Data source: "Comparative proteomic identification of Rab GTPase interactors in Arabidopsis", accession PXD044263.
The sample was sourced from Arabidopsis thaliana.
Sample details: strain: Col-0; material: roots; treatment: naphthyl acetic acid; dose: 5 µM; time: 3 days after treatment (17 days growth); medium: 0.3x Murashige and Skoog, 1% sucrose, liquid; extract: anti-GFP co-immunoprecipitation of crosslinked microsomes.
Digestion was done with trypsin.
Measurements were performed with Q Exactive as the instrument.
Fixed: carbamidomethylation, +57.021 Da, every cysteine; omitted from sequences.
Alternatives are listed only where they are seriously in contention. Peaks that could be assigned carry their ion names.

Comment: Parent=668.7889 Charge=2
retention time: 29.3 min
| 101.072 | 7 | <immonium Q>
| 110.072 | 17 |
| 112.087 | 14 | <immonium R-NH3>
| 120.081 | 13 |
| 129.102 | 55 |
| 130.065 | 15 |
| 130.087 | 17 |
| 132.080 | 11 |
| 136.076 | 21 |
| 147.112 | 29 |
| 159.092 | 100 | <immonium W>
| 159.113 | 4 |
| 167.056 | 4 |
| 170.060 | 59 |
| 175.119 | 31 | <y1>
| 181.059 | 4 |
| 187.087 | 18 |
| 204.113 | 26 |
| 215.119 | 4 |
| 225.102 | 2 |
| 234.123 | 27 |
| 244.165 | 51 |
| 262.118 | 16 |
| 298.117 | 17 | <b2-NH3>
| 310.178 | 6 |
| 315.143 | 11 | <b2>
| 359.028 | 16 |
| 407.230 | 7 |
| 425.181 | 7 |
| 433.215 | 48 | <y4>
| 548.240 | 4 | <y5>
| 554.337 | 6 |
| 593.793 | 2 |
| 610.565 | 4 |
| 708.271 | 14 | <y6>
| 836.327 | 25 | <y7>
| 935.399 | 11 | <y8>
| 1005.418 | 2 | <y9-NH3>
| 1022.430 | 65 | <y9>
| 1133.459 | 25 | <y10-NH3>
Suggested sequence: WQSVQCDGSNR
Probability: 0.99
Modified residues: only the fixed ones; Molecular formula: C53H81N19O20S; Calculated monoisotopic mass: 1335.5626 Da; Backbone bonds with an ion: 7 of 10